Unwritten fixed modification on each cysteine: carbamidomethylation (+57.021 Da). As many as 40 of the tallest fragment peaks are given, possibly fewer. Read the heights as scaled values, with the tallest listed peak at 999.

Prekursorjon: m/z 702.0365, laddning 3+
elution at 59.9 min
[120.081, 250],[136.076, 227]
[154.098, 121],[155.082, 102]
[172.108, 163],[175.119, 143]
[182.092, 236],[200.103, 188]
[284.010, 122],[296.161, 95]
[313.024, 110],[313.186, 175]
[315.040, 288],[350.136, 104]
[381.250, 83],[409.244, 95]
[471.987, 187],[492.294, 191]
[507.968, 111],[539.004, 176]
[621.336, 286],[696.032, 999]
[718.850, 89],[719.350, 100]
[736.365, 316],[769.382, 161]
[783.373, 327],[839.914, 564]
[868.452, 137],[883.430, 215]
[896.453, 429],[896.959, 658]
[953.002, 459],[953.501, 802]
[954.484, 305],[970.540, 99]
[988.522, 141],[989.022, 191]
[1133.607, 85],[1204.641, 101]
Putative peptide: QALLIERYYAFDEAFVR
Confidence in the match: 99%
Also possible: n/a
Mods: none; Chemical formula: C99H146N24O27; Monoisotopic mass: 2103.0789 Da; Mass error: +4.2 ppm; Intensity explained: 79%; Cleavages seen: 11 of 16; Residues the ladder does not order: R7-A10, A14-V16
Labelled peaks: [(120.081, "F immonium"), (136.076, "Y immonium"), (172.108, "a2"), (175.119, "y1"), (182.092, "b2-H2O"), (200.103, "b2"), (296.161, "b3-NH3"), (313.186, "b3"), (409.244, "b4-NH3"), (492.294, "y4"), (621.336, "y5"), (696.032, "prec-H2O 3+"), (718.850, "y11 2+"), (719.350, "y11 2+ iso1"), (736.365, "y6"), (783.373, "y12 2+"), (839.914, "y13 2+"), (883.430, "y7"), (896.453, "y14 2+"), (896.959, "y14 2+ iso1"), (953.002, "y15 2+"), (953.501, "y15 2+ iso1"), (970.540, "b8-NH3"), (988.522, "y16 2+"), (989.022, "y16 2+ iso1"), (1133.607, "b9-NH3"), (1204.641, "b10-NH3")]

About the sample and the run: Sample: Homo sapiens. enzyme=trypsin. The peptide ions were fragmented by HCD.